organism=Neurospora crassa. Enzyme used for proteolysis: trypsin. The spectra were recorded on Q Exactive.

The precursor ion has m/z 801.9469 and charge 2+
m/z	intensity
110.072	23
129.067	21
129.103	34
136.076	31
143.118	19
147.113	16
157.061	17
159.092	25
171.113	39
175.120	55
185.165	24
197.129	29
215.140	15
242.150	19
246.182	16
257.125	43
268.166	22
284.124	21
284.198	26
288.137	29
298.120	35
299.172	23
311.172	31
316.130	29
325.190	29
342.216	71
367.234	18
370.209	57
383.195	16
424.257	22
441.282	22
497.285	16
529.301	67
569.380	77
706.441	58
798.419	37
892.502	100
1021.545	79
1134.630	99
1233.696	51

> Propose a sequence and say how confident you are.
1. GAAGLVLEGEHPAILR | 90%

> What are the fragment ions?
892.502 → y8+
1134.630 → y10+
1021.545 → y9+
569.380 → y5+
342.216 → a5+
706.441 → y6+
370.209 → b5+
175.120 → y1+
1233.696 → y11+
257.125 → b4+
171.113 → internal GL
110.072 → immonium H
129.067 → b2+
242.150 → internal AGL
143.118 → internal GL-CO

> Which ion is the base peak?
Peak at m/z 892.502, assigned y8+: the last 8 residues (GEHPAILR), charge 1+.